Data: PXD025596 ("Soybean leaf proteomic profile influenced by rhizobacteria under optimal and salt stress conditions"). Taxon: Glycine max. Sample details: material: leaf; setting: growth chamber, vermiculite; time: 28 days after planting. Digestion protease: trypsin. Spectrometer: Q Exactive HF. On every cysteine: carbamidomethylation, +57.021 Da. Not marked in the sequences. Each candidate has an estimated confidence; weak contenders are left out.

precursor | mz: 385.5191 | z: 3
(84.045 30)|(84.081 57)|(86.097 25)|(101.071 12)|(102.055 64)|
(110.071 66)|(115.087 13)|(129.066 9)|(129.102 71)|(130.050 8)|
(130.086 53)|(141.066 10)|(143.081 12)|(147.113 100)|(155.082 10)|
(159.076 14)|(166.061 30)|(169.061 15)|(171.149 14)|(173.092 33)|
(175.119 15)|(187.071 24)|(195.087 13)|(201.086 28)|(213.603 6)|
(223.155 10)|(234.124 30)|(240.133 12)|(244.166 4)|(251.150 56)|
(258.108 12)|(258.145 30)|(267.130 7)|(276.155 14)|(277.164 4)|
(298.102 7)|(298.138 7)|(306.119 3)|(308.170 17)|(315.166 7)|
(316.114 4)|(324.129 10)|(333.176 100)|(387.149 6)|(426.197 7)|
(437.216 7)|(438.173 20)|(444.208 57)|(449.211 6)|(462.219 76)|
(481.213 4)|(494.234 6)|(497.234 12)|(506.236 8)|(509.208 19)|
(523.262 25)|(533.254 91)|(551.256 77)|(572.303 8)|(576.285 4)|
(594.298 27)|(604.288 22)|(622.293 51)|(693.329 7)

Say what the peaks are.
84.045 (imm. E-H2O), 84.081 (imm. K-NH3), 86.097 (imm. L/I), 101.071 (internal GA-CO), 102.055 (imm. E), 110.071 (imm. H), 115.087 (internal AA-CO), 129.066 (internal GA), 129.102 (y1-H2O), 130.086 (y1-NH3), 143.081 (internal AA), 147.113 (y1), 159.076 (internal GE-CO), 169.061 (internal GE-H2O), 173.092 (internal AE-CO), 187.071 (internal GE), 195.087 (internal HG), 201.086 (internal AE), 223.155 (a2), 251.150 (b2), 258.108 (internal AEG), 258.145 (y2-H2O), 267.130 (y5++), 276.155 (y2), 298.102 (internal EGE-H2O), 306.119 (internal HGE-H2O), 308.170 (b3), 315.166 (y3-H2O), 316.114 (internal EGE), 324.129 (internal HGE), 333.176 (y3), 387.149 (internal AEGE), 437.216 (b4), 444.208 (y4-H2O), 462.219 (y4), 494.234 (b5), 523.262 (a6), 533.254 (y5), 551.256 (b6), 594.298 (a7), 604.288 (y6), 622.293 (b7), 693.329 (b8)

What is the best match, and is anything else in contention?
IHGEGGAAEGEK
Assignment confidence: 99%

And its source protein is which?
Uncharacterized protein (LOC100137078, C6T1W3), residues 77 to 88; it is shared, with other genes numbering 1.